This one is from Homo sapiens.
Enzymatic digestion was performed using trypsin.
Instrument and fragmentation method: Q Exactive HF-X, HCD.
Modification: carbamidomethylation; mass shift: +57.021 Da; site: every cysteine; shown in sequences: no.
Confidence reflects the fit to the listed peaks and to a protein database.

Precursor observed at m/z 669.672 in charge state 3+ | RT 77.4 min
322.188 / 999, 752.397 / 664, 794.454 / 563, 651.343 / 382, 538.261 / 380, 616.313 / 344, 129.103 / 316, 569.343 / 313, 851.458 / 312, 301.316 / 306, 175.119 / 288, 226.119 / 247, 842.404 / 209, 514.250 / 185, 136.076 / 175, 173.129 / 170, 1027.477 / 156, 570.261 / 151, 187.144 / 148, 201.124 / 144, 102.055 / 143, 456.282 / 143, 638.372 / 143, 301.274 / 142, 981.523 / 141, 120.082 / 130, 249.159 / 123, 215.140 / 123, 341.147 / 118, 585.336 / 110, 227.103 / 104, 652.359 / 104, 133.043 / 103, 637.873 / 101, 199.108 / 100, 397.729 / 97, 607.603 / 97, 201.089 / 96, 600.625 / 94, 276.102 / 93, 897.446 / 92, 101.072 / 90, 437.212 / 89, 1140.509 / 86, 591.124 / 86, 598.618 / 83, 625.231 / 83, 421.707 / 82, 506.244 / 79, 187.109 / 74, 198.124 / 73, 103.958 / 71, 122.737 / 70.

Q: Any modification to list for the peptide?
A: No, nothing to report.

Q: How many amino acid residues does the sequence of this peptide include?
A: Residue count: 17.

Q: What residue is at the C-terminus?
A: It is arginine (R).

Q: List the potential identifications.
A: KIDVCPENAEVTLTDFR
Match confidence: confident, 99%

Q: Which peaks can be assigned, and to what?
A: immonium E (102.06), immonium F (120.08), immonium C(cam) (133.04), internal-VT-CO (173.13), y1 (175.12), internal-TL-CO (187.14), internal-PE-CO (199.11), internal-AE (201.09), internal-VT (201.12), internal-TL (215.14), internal-PE (227.10), y2 (322.19), internal-PEN (341.15), b7++ (421.71), y3 (437.21), b4 (456.28), b9++ (514.25), y4 (538.26), b10-NH3++ (570.26), b5 (616.31), y5 (651.34), y6 (752.40), b7 (842.40), y7 (851.46), b9 (1027.48)

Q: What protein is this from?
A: Cartilage oligomeric matrix protein (COMP, P49747), residues 516 to 532.

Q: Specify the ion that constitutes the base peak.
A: At m/z 322.188: y2, corresponding to the last 2 residues (FR), charge 1+.

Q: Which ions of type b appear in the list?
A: b4, b5, b7 and b9.

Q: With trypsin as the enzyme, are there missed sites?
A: 1 missed, following K1.